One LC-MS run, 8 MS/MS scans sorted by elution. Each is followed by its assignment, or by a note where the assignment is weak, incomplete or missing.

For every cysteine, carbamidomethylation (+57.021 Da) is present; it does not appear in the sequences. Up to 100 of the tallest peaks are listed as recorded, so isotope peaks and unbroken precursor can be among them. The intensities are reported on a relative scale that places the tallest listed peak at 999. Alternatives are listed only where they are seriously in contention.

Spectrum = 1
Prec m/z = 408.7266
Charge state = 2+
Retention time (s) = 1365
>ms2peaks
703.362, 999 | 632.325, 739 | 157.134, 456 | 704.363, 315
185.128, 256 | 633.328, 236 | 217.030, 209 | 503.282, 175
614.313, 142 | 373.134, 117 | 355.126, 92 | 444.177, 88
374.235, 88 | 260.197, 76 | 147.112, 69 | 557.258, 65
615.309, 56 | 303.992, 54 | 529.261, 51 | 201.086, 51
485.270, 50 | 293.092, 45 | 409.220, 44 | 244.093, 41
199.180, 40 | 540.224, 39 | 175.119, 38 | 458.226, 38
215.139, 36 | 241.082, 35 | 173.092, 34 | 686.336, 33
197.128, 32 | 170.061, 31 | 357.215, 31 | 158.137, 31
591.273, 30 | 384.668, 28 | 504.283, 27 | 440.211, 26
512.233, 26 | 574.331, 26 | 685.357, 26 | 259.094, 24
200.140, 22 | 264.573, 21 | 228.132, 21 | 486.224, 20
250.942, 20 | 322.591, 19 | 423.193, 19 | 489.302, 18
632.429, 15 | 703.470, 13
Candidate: LAEENIK (98%)
Precursor error: -0.3 ppm
Cleavages seen: 6 of 6
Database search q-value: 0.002
Precursor neutral mass: 815.439 Da
Peaks accounted for:
703.362,y6+
632.325,y5+
157.134,a2+
704.363,y6+ iso1
185.128,b2+
633.328,y5+ iso1
503.282,y4+
614.313,y5-H2O+
373.134,int(EEN)
355.126,int(EEN-H2O)
374.235,y3+
260.197,y2+
147.112,y1+
557.258,b5+
529.261,a5+
201.086,int(AE)
485.270,y4-H2O+
244.093,int(EN)
241.082,int(EE-H2O)
173.092,int(AE-CO)
686.336,y6-NH3+
357.215,y3-NH3+
158.137,a2+ iso1
504.283,y4+ iso1
685.357,y6-H2O+
259.094,int(EE)

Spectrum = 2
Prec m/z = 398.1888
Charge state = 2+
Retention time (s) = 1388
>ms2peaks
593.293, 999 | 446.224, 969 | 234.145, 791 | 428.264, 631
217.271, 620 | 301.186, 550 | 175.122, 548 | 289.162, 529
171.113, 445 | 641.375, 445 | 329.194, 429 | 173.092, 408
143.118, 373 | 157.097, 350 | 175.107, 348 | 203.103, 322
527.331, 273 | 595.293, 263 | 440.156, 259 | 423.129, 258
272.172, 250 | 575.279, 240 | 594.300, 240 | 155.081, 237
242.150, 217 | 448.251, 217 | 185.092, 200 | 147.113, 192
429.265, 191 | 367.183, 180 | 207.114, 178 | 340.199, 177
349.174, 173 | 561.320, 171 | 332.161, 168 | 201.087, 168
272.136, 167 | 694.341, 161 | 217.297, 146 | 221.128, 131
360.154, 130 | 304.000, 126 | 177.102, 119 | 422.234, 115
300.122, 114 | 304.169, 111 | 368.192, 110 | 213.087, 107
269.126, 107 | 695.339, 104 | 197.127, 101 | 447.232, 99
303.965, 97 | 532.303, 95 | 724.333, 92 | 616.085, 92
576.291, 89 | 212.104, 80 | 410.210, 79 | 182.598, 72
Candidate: AEM[+15.9949]FPGK (85%)
Precursor error: -0.3 ppm
Cleavages seen: 5 of 6
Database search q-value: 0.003
Precursor neutral mass: 794.363 Da
Peaks accounted for:
301.186,y3+
173.092,a2+
595.293,y5+
448.251,y4+
147.113,y1+
201.087,b2+
724.333,y6+

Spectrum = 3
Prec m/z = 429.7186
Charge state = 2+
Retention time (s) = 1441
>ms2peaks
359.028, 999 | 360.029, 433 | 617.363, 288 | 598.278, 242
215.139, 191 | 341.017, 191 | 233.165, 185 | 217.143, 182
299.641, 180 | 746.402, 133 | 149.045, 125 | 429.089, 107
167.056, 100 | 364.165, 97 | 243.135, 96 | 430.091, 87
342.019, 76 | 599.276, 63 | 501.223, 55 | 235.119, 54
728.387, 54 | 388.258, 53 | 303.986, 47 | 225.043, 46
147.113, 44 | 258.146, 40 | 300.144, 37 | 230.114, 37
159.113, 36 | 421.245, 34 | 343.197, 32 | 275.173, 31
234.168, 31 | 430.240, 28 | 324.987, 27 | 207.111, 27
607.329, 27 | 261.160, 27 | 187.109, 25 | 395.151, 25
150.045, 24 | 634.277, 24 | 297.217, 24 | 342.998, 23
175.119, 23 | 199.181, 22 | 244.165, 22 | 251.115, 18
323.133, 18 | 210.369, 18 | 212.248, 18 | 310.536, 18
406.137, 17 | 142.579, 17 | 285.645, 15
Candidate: LFPHCGK (40%)
Precursor neutral mass: 857.423 Da
Peaks accounted for:
598.278,y5+
233.165,a2+
299.641,y5++
364.165,y3+
599.276,y5+ iso1
501.223,y4+
147.113,y1+
300.144,y5++ iso1
234.168,a2+ iso1
261.160,b2+
187.109,y2-NH3+
395.151,int(PHC)
251.115,y4++

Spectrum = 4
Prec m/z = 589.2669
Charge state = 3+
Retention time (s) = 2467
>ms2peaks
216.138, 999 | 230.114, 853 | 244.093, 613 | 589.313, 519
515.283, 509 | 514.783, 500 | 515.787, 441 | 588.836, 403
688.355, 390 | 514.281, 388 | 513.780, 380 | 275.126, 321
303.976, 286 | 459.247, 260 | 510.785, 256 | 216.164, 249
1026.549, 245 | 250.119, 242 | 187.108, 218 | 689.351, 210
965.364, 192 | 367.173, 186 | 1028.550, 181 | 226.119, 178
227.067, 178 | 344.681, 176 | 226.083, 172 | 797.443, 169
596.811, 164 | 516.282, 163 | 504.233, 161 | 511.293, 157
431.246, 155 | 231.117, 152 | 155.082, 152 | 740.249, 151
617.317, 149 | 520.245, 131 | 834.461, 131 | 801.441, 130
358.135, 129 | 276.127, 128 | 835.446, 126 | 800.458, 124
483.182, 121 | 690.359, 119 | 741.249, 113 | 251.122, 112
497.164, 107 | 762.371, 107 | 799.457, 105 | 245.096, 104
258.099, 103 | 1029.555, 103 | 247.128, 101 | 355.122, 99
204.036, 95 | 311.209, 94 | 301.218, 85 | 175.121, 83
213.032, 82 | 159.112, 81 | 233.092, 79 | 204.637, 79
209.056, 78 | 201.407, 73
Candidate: unassigned
Precursor neutral mass: 1764.779 Da

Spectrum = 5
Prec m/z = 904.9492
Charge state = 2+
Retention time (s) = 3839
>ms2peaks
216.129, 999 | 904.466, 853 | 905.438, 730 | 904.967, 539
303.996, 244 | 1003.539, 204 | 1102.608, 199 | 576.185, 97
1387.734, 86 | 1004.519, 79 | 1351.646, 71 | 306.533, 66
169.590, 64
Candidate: EYEDGLVAESVQTQIK (60%)
Precursor neutral mass: 1807.884 Da
Peaks accounted for:
1003.539,y9+
1102.608,y10+
576.185,b5-H2O+
1387.734,y13+

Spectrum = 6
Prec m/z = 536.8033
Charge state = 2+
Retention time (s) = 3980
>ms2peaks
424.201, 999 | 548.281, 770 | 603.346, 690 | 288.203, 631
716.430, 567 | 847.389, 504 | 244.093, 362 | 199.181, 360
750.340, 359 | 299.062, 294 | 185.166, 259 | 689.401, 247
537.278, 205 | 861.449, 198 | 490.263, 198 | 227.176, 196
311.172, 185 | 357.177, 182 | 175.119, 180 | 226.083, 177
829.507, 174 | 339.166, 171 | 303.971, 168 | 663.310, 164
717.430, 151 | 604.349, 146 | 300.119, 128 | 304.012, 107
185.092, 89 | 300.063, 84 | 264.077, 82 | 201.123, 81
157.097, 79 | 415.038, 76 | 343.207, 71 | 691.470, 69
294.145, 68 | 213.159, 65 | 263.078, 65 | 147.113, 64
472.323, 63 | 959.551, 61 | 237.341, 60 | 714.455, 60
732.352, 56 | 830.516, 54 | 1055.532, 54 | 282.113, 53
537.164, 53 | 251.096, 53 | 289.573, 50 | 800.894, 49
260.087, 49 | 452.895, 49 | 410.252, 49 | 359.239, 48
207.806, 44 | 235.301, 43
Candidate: ENIILSDIR (98%)
Precursor error: -0.4 ppm
Cleavages seen: 6 of 8
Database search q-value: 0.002
Precursor neutral mass: 1071.592 Da
Peaks accounted for:
603.346,y5+
288.203,y2+
716.430,y6+
244.093,b2+
490.263,y4+
357.177,b3+
175.119,y1+
226.083,b2-H2O+
829.507,y7+
339.166,b3-H2O+
717.430,y6+ iso1
604.349,y5+ iso1
830.516,y7+ iso1

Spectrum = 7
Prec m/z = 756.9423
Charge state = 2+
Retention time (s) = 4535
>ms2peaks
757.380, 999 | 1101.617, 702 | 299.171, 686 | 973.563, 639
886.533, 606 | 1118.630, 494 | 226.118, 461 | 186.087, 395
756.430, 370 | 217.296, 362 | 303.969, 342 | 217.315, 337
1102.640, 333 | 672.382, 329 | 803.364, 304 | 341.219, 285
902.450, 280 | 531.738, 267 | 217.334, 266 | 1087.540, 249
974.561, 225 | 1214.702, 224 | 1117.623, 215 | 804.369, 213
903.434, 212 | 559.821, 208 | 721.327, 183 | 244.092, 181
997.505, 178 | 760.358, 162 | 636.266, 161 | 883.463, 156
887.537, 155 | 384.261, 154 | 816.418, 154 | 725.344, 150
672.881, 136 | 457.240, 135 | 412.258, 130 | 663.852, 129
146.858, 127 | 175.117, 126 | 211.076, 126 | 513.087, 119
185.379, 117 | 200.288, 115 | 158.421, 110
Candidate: ANLIQSPVTTVTLR (90%)
Precursor error: +1.9 ppm
Cleavages seen: 6 of 13
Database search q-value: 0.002
Precursor neutral mass: 1511.870 Da
Peaks accounted for:
1101.617,y10+
299.171,b3+
973.563,y9+
886.533,y8+
186.087,b2+
341.219,int(NLI)
974.561,y9+ iso1
1214.702,y11+
887.537,y8+ iso1
384.261,a4+
412.258,b4+
175.117,y1+

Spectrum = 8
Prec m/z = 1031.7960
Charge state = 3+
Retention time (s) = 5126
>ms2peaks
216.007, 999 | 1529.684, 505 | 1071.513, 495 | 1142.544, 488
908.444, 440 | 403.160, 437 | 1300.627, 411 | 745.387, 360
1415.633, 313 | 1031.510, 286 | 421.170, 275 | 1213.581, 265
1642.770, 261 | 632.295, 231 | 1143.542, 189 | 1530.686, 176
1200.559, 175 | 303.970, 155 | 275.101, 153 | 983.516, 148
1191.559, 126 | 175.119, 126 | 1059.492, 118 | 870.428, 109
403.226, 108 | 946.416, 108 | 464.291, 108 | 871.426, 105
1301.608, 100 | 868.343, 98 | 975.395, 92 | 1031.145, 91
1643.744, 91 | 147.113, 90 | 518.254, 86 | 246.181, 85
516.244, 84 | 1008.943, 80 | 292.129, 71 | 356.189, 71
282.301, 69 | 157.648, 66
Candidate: not identified
Precursor neutral mass: 3092.366 Da

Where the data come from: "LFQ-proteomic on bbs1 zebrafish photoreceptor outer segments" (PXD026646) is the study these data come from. Material from Danio rerio was analysed. Study of the role of Bbs1/BBSome in zebrafish photoreceptor outer segment protein composition. Outer segments were mechanically isolated and sucrose-gradient enriched from adult (5 month) zygotic bbs1 mutants and wild-type sibling controls (4 pooled samples each) and analysed by label-free quantitative proteomics. Experimental condition: material: photoreceptor outer segments (retina); genotype: bbs1 knockout; time: adult, 5 months; extract: sucrose gradient enriched outer segments. The protease here was trypsin. Note that the data were acquired on Q Exactive HF with HCD fragmentation.